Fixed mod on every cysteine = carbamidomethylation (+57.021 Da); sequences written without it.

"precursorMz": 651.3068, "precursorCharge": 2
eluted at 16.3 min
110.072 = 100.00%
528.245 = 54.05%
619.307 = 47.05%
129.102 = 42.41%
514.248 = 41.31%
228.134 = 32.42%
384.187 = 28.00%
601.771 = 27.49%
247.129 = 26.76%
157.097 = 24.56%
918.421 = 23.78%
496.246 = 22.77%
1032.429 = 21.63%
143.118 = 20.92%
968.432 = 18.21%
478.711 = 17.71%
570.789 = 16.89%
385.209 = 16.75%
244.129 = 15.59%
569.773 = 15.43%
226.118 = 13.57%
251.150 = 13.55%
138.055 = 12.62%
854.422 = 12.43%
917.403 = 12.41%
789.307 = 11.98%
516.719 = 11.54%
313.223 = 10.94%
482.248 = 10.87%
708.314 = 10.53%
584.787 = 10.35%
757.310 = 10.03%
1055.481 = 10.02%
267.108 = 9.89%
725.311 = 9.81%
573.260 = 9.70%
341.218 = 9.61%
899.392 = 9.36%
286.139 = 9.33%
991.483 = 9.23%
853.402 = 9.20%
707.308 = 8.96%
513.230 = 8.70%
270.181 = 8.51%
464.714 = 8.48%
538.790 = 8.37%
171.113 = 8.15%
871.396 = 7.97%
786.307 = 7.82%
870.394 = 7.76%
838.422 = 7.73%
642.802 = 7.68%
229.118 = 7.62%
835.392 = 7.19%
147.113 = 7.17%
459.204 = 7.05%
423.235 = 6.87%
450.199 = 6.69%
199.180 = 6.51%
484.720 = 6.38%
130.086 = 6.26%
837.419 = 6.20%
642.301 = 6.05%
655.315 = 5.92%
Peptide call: VGIDKM[Oxidation]EEHLD (confidence 0.99)
Mods: oxidation on M6
Intensity explained: 69%
Bond coverage: 9 of 10
Measured neutral mass: 1300.599 Da
Cleavage: one end was not made by the enzyme
Fragment assignments:
imm(H) 110.072
a2 129.102
GI-CO internal 143.118
b2 157.097
GI internal 171.113
y2-H2O 229.118
DK internal 244.129
y2 247.129
HL internal 251.150
EH internal 267.108
b3 270.181
GID internal 286.139
y3 384.187
b4 385.209
y7-H2O²⁺ 450.199
y7²⁺ 459.204
y8-CH4SO²⁺ 484.720
y4 513.230
y8²⁺ 516.719
b9²⁺ 528.245
y10-CH4SO²⁺ 569.773
y9²⁺ 573.260
b10²⁺ 584.787
y10²⁺ 601.771
prec-CH4SO²⁺ 619.307
prec-H2O²⁺ 642.301
prec-H2O²⁺ iso1 642.802
y6-CH4SO 725.311
y6 789.307
y7-CH4SO 853.402
b8-CH4SO 854.422
y7-H2O 899.392
y7 917.403
b8 918.421
y8-CH4SO 968.432
b9-CH4SO 991.483
y8 1032.429
b9 1055.481

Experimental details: Digest: trypsin. Fragmentation: HCD; instrument: Q Exactive.